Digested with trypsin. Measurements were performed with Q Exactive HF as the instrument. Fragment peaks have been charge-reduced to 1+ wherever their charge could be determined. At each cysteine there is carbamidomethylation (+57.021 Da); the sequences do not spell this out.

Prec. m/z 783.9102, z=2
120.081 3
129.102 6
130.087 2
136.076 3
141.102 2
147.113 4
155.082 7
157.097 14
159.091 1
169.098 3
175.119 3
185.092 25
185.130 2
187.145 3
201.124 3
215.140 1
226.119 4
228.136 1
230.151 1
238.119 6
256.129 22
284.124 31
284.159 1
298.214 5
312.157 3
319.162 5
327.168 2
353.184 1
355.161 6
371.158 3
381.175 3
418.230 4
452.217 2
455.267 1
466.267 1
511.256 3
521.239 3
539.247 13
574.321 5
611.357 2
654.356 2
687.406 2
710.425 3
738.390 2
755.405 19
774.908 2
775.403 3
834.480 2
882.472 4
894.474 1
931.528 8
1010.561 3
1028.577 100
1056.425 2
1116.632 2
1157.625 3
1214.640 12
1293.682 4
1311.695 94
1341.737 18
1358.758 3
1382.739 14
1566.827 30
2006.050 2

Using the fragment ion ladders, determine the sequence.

The precursor ion (m/z 783.9102, charge 2+) has a neutral mass of 1565.806 Da.

The y series goes from the C-terminus, and its starting value is water plus a proton (19.018):
y1 147.113: +128.095 = K
y3 319.162: +172.049 = maybe D + G; order not shown
y4 418.230: +99.068 = V
y? 574.321: +156.091 = maybe R, or G + V; order not shown
y? 687.406: +113.085 = L/I
y? 834.480: +147.074 = F
y? 931.528: +97.048 = P
y? 1028.577: +97.049 = P
y? 1157.625: +129.048 = E
y? 1214.640: +57.015 = G
y? 1311.695: +97.055 = P
y? 1382.739: +71.044 = A
Gap between the last y ion and the whole peptide (MH+): 184.07 = maybe P + S; order not shown

b series (read from the N-terminus; start 1.007, a proton):
b2 185.092: +184.085 = maybe P + S; order not shown
b3 256.129: +71.037 = A
b4 353.184: +97.055 = P
b? 539.247: +186.063 = maybe W, or A + D, or E + G; order not shown

The steps fix (184.085 Da)APGEPPFL(156.091 Da)V(172.049 Da)K, where a mass stands for residues that they leave open. L = Leu or Ile.

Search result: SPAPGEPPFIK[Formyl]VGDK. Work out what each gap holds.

Gap 184.085 -> SP (184.085)
Gap 156.091 -> K[Formyl] (156.090)
Gap 172.049 -> GD (172.048)
The whole peptide comes to 1565.809 Da, against 1565.806 measured.

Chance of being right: 90%
What each peak is: 120.081 [imm F]; 129.102 [y1-H2O]; 130.087 [y1-NH3]; 141.102 [int. PA-CO]; 147.113 [y1]; 155.082 [int. PG]; 157.097 [a2]; 169.098 [int. PA]; 185.092 [b2]; 226.119 [int. APG]; 228.136 [a3]; 238.119 [b3-H2O]; 256.129 [b3]; 284.124 [int. PGE]; 319.162 [y3]; 353.184 [b4]; 355.161 [int. APGE]; 381.175 [int. PGEP]; 418.230 [y4]; 452.217 [int. PAPGE]; 455.267 [int. PPFI]; 466.267 [y8++]; 521.239 [b6-H2O]; 539.247 [b6]; 574.321 [y5]; 611.357 [int. PPFIK[Formyl]]; 687.406 [y6]; 710.425 [int. PPFIK[Formyl]V]; 774.908 [precursor-H2O++]; 775.403 [precursor-NH3++]; 834.480 [y7]; 931.528 [y8]; 1010.561 [y9-H2O]; 1028.577 [y9]; 1157.625 [y10]; 1214.640 [y11]; 1293.682 [y12-H2O]; 1311.695 [y12]; 1382.739 [y13]; 1566.827 [precursor]